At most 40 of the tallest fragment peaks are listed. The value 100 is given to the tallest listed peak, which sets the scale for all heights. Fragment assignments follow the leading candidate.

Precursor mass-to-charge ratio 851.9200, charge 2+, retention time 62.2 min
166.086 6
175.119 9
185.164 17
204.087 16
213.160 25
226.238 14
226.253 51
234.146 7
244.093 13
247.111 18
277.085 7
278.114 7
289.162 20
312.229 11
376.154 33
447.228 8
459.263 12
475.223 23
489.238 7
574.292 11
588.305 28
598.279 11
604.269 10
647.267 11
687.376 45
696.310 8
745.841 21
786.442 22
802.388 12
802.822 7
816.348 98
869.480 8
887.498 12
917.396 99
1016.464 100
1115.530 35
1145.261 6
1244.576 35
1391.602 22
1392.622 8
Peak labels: y1 at 175.119, y2 at 289.162, y4 at 475.223, y5 at 604.269, y7 at 816.348, y8 at 917.396, y9 at 1016.464, y10 at 1115.530, y11 at 1244.576, y12 at 1391.602, y12²⁺ at 696.310, y13²⁺ at 745.841, y14²⁺ at 802.388, b2 at 213.160, b3 at 312.229, b4 at 459.263, b5 at 588.305, b6 at 687.376, b7 at 786.442, b8 at 887.498, b8-H2O at 869.480, a2 at 185.164, internal VM[Oxidation] at 247.111, internal M[Oxidation]E at 277.085, internal VM[Oxidation]E at 376.154, internal IVM[Oxidation]E at 489.238
Top candidate: VIVM[Oxidation]EVVTPDEADNR (near certain)
Chemical formula: C71H119N19O27S
Calculated mass: 1701.8244 Da
Mass error: +0.6 ppm
Matched intensity: 81%
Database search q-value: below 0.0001
Precursor neutral mass: 1701.825 Da

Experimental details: In terms of species, the sample is from Arabidopsis thaliana. Experimental condition: strain: Col-0; genotype: wild type; material: root; treatment: abscisic acid (ABA); dose: 50 µM; time: 0 min; extract: phosphopeptide enrichment (HAMMOC). The protease here was trypsin. Precursors were fragmented using HCD; instrument: Q Exactive.